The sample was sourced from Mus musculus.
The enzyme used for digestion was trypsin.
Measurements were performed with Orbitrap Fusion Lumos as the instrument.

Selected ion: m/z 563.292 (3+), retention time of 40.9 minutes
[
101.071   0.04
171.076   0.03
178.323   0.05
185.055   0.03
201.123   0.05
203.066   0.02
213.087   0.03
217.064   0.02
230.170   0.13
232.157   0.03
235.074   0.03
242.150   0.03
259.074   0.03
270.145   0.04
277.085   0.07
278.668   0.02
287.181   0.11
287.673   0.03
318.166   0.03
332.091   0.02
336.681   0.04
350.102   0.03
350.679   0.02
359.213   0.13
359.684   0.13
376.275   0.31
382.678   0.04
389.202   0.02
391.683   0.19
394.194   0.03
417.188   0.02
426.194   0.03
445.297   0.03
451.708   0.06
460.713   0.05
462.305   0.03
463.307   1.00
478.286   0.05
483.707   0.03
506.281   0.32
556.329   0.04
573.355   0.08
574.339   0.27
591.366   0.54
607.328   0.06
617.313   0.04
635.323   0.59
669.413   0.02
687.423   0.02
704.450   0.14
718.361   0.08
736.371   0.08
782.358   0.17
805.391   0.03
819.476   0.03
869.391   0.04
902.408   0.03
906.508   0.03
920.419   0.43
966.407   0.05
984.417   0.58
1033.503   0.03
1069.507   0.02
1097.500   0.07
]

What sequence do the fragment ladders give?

For the precursor at m/z 563.292 in charge state 3+, the neutral mass is 1686.854 Da.

The y series is read from the C-terminus and starts from water plus a proton (19.018):
y1 376.275: +357.257 = K(+229.16)
y2 463.307: +87.032 = S
y3 591.366: +128.059 = Q
y4 704.450: +113.084 = L/I
y5 819.476: +115.026 = perhaps D
y6 906.508: +87.032 = S
Subtract the last y ion from the whole peptide (MH+): 781.35 = an unresolved gap

The b series goes from the N-terminus, and its starting value is a proton (1.007):
b1 359.213: +358.206 = E with the terminal +229.16
b2 506.281: +147.068 = F
b3 635.323: +129.042 = E
b4 782.358: +147.035 = M(+15.99)
b5 869.391: +87.033 = S
b6 984.417: +115.026 = perhaps D
b7 1097.500: +113.083 = L/I
Gap between the last b ion and the whole peptide (MH+, less water): 572.35 = an unresolved gap

That gives (+229.16)-EFEM(+15.99)S[115.026 Da]LQSK(+229.16); these steps do not settle the rest. Read L as L or I.

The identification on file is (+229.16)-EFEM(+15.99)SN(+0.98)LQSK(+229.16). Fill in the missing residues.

115.026 Da is N(+0.98), whose residues add up to 115.027.
Calculated mass 1686.854 Da; observed 1686.854 Da.

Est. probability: 99%
Matched peaks: immonium Q = 101.071, internal-SN(+0.98)-H2O = 185.055, internal-SN(+0.98) = 203.066, internal-M(+15.99)S-H2O = 217.064, cleaved tag = 230.170, y2^2 = 232.157, internal-M(+15.99)S = 235.074, internal-LQ = 242.150, internal-EM(+15.99)-H2O = 259.074, internal-EM(+15.99) = 277.085, y3-H2O^2 = 287.181, y3-NH3^2 = 287.673, internal-M(+15.99)SN(+0.98)-H2O = 332.091, internal-M(+15.99)SN(+0.98) = 350.102, b1 = 359.213, y1 = 376.275, y2-H2O = 445.297, y2 = 463.307, a2 = 478.286, b2 = 506.281, y3-H2O = 573.355, y3-NH3 = 574.339, y3 = 591.366, a3 = 607.328, b3-H2O = 617.313, b3 = 635.323, y4-NH3 = 687.423, y4 = 704.450, b4-CH4SO = 718.361, b4 = 782.358, b5-CH4SO = 805.391, y5 = 819.476, b5 = 869.391, y6 = 906.508, b6-CH4SO = 920.419, b6-H2O = 966.407, b6 = 984.417, b7-CH4SO = 1033.503, a7 = 1069.507, b7 = 1097.500